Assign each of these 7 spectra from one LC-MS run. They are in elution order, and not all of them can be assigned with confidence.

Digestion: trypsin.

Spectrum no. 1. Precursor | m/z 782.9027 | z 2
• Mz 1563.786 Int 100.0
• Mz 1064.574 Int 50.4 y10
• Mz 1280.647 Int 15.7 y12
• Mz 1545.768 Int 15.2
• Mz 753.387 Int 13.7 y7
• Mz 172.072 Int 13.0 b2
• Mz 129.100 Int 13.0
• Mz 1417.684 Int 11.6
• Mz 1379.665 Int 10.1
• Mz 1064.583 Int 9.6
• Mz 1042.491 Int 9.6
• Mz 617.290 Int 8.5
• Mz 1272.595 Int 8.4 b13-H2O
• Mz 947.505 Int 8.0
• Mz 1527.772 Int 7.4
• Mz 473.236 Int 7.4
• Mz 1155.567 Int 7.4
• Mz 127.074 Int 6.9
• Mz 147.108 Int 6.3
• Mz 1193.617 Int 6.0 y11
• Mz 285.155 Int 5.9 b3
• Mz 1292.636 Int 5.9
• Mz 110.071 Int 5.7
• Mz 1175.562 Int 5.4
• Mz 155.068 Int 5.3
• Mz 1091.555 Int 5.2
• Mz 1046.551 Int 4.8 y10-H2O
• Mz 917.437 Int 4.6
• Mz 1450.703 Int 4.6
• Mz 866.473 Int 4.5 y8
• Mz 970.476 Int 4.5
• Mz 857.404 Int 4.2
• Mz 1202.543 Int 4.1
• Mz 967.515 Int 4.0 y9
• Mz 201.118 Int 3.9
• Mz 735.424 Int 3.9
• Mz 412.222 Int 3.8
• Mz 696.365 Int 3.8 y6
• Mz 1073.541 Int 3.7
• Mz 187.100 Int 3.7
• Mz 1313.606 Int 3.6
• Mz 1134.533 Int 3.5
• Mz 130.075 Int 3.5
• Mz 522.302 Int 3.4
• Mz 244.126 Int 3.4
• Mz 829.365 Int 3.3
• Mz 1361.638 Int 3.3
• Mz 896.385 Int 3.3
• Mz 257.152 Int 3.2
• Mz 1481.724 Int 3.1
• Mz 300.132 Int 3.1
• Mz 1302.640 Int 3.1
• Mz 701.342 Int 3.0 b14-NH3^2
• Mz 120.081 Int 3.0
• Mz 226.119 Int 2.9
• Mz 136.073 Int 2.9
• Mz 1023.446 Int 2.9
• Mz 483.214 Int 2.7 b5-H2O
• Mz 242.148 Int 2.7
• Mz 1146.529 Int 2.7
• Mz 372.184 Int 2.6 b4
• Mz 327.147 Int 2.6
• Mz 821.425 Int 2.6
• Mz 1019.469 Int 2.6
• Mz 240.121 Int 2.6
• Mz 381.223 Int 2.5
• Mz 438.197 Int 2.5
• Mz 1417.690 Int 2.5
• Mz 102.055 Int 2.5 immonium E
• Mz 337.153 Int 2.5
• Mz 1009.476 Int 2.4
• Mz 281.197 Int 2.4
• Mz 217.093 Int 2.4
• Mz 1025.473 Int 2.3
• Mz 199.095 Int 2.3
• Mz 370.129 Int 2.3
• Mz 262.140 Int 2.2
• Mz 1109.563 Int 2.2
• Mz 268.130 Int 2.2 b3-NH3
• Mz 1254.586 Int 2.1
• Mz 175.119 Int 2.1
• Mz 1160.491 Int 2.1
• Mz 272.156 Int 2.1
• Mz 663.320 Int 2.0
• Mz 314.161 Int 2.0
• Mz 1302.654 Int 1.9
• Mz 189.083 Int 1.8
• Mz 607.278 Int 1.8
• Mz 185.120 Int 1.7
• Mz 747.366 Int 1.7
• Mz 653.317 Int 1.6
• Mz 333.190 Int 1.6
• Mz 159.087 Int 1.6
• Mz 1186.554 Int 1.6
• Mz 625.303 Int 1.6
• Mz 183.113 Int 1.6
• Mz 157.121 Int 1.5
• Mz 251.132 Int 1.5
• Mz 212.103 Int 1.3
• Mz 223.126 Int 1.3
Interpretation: GNISEPTIGYGSNKK [99%]
Modified residues: none
Share of listed intensity explained: 25%
Measured neutral mass: 1563.791 Da
Residues the ladder does not order: G1-N2, Y10-K15

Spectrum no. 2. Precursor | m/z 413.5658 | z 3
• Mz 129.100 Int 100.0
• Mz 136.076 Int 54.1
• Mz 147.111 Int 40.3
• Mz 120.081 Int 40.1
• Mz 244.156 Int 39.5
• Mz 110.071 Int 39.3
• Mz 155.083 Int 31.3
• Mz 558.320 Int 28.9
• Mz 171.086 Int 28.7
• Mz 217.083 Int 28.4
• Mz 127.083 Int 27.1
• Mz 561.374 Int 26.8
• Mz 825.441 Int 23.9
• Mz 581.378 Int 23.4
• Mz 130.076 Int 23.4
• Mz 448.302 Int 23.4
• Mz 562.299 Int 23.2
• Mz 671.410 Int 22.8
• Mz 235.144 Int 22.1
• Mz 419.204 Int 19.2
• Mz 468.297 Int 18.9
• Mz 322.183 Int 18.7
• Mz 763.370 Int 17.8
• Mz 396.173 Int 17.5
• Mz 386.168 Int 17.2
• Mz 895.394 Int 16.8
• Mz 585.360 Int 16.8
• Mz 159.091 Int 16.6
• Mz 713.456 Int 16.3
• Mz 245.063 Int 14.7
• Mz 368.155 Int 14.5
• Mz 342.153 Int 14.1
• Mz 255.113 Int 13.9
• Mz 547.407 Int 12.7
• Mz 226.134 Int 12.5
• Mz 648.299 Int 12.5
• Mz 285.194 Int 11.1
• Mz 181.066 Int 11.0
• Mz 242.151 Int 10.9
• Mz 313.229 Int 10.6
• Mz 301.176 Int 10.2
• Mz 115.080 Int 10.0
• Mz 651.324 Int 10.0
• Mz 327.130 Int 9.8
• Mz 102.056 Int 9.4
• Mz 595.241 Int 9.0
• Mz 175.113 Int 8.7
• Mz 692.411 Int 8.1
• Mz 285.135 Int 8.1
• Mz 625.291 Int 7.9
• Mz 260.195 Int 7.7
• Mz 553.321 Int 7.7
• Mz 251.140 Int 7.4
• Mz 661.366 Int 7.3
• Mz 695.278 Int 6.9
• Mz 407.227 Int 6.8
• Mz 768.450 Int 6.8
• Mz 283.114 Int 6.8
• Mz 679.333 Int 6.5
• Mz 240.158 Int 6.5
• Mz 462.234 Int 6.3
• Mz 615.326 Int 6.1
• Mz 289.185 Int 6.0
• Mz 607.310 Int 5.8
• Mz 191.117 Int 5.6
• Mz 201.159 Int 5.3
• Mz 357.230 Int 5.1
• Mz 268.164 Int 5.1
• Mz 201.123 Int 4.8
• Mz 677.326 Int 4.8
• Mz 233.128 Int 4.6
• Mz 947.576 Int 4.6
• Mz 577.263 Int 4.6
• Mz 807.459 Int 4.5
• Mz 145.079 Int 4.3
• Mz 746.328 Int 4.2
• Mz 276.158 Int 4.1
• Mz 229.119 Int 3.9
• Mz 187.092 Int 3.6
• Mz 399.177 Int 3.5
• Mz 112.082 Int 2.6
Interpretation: none found
Measured neutral mass: 1237.676 Da

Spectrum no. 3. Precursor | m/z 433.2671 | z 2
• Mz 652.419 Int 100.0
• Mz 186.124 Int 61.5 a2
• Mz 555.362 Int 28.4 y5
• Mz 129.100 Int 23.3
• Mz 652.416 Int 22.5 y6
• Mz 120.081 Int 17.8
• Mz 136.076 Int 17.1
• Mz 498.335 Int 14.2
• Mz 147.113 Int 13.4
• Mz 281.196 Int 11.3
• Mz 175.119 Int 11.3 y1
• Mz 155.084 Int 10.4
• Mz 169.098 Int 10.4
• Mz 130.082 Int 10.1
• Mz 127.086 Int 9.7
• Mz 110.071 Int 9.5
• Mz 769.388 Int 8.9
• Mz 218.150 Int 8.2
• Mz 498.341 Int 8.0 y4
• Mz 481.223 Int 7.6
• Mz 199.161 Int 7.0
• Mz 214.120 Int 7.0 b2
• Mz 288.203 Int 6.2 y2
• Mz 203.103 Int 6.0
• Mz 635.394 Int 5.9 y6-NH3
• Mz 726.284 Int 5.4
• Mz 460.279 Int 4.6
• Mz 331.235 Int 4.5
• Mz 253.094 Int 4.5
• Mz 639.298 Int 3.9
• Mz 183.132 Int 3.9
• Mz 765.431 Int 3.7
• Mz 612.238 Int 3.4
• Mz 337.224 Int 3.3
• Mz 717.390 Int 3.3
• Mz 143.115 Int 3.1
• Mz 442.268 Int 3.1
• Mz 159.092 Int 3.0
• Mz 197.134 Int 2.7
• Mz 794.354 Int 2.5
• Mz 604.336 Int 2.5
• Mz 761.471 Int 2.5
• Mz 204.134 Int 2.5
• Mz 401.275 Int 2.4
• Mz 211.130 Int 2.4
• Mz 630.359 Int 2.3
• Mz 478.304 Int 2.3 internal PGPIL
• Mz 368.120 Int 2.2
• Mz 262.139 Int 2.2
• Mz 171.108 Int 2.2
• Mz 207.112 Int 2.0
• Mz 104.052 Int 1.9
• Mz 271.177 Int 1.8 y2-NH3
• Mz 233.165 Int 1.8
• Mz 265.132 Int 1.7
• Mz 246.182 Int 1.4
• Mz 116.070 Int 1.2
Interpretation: NVPGPILR [85%]; or other [15%]
Modified residues: none
Share of listed intensity explained: 29%
Measured neutral mass: 864.520 Da
Residues the ladder does not order: N1-V2, P5-I6

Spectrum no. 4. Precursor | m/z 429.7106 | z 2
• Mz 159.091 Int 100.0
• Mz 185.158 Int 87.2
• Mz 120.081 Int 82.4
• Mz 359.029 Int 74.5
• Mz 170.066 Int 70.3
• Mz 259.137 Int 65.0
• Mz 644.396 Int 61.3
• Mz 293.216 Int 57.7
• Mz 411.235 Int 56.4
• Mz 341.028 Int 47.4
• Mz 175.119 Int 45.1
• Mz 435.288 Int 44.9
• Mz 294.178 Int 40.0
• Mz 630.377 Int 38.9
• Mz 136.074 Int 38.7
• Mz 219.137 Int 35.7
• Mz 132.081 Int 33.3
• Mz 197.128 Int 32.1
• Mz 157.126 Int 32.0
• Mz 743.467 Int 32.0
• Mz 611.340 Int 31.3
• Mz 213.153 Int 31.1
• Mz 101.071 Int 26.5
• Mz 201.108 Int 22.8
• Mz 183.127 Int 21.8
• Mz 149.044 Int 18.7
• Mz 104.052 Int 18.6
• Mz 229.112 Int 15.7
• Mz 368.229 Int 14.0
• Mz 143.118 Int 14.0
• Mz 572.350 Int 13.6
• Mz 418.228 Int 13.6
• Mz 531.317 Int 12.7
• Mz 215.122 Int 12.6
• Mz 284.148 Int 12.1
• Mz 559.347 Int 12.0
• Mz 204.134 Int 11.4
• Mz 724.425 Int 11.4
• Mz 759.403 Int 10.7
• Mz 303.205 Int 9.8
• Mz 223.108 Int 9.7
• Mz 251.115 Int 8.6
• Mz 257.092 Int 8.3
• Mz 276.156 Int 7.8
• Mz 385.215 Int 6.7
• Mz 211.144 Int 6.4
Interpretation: no peptide assigned
Measured neutral mass: 857.407 Da

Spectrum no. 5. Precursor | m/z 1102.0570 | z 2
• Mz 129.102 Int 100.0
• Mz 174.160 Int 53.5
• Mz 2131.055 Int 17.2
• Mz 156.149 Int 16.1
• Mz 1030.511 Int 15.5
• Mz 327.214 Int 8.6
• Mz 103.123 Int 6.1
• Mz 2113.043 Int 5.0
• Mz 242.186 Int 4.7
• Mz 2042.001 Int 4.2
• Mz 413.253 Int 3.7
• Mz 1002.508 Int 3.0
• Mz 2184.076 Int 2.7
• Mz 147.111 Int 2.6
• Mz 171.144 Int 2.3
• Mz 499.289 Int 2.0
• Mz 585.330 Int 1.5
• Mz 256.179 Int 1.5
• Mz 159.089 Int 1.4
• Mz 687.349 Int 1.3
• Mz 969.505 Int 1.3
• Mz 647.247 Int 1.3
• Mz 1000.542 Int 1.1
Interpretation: no peptide assigned
Measured neutral mass: 2202.099 Da

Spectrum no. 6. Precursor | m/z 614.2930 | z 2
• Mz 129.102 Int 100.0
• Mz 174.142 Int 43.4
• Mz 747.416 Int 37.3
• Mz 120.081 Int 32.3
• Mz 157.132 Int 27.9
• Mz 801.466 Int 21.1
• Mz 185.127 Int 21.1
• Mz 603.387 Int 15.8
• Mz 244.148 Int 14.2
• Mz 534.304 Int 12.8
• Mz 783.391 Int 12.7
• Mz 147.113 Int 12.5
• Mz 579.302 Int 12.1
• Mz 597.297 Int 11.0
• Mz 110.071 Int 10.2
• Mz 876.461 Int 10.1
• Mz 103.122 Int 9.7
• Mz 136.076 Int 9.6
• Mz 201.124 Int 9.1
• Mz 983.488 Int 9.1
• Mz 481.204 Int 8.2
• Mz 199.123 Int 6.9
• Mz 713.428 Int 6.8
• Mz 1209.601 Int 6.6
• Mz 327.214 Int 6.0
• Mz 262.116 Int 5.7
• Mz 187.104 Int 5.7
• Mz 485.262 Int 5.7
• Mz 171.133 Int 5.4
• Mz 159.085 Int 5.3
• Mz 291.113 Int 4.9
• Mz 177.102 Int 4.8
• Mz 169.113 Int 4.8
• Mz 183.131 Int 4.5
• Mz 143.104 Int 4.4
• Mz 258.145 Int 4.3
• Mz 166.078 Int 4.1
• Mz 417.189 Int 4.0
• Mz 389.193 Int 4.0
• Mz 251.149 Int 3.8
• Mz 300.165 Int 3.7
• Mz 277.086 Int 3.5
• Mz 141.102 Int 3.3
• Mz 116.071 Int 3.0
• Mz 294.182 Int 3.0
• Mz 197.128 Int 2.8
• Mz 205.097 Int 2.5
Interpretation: unidentified
Measured neutral mass: 1226.571 Da

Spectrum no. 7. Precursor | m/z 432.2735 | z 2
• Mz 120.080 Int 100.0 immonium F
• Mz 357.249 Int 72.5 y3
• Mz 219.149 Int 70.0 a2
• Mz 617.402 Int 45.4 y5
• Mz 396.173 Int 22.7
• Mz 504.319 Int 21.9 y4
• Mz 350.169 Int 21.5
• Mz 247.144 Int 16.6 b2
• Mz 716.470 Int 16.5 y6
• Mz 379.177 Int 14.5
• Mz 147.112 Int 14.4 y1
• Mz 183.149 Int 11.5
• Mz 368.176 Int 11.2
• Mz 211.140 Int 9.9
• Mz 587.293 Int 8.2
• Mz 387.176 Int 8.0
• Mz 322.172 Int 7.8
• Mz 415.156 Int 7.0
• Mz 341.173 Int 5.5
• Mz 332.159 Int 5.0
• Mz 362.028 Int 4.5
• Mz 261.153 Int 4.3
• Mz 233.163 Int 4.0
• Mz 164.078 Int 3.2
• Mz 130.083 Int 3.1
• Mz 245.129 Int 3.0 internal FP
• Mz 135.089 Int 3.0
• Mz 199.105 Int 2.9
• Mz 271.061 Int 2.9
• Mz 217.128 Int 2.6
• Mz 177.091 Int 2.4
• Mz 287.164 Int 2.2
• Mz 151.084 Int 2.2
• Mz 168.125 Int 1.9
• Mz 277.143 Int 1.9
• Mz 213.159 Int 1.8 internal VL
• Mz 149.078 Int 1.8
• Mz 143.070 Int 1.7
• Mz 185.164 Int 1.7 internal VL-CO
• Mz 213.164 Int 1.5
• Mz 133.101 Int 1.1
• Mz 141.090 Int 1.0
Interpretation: FVLFPIK [85%]; or other [15%]
Modified residues: none
Share of listed intensity explained: 67%
Measured neutral mass: 862.532 Da
Residues the ladder does not order: P5-I6